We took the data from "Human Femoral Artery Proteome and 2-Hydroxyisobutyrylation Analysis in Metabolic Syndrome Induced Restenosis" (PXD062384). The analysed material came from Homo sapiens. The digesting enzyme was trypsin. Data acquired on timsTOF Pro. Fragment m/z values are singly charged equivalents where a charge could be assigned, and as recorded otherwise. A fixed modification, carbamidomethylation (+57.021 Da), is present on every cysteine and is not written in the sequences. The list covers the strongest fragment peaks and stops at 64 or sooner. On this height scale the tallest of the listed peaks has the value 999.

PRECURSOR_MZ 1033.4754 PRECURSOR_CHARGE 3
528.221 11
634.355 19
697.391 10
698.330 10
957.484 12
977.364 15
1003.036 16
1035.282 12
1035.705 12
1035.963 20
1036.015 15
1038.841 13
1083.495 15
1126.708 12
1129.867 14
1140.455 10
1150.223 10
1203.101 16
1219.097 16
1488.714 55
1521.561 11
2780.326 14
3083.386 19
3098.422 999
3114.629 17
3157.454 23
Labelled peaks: 697.391 = y6 | 1488.714 = y13 | 1083.495 = b8 | 3098.422 = parent
Possible identities: {"(+26)-KLYDYCDVPQCAAPSFDCGKPQVEPK": "25%"}
Observed mass: 3097.404 Da